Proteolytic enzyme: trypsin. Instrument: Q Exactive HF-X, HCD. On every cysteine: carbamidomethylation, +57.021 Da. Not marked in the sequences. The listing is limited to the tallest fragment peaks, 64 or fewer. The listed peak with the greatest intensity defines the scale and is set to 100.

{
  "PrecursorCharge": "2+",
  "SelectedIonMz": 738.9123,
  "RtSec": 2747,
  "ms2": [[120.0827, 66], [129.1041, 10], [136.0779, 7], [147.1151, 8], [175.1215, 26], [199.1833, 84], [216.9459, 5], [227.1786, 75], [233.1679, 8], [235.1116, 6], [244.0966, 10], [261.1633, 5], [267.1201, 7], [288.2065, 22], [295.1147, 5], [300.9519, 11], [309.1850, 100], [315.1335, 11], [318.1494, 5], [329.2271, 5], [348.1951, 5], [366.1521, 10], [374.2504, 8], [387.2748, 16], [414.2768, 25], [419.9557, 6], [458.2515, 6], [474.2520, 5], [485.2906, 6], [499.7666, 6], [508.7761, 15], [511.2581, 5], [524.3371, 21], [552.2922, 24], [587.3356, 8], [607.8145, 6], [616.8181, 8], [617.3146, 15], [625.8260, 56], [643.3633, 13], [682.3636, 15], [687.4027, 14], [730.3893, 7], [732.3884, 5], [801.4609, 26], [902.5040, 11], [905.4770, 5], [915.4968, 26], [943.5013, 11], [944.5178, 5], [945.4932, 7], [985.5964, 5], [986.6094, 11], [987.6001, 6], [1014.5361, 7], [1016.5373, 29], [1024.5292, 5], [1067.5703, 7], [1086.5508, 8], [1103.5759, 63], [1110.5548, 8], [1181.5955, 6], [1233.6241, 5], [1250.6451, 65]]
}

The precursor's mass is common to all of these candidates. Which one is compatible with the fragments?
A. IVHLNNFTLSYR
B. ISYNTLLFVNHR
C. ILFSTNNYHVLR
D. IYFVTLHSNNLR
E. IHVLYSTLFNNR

C, i.e. ILFSTNNYHVLR. Matching b and y ions: 2 for A, 2 for B, 16 for C, 3 for D and 2 for E.

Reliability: almost certain, 99%
Matched peaks: 120.08 -> Imm-F; 136.08 -> Imm-Y; 175.12 -> y1; 199.18 -> a2; 227.18 -> b2; 233.17 -> int LF-CO; 235.11 -> int FS; 261.16 -> int LF; 288.21 -> y2; 348.20 -> int LFS; 374.25 -> b3; 387.27 -> y3; 458.25 -> y7²⁺; 499.77 -> y8-H2O²⁺; 508.78 -> y8²⁺; 524.34 -> y4; 552.29 -> y9²⁺; 616.82 -> y10-H2O²⁺; 617.31 -> y10-NH3²⁺; 625.83 -> y10²⁺; 682.36 -> y11²⁺; 687.40 -> y5; 730.39 -> p-NH3²⁺; 915.50 -> y7; 1016.54 -> y8; 1086.55 -> y9-NH3; 1103.58 -> y9; 1233.62 -> y10-NH3; 1250.65 -> y10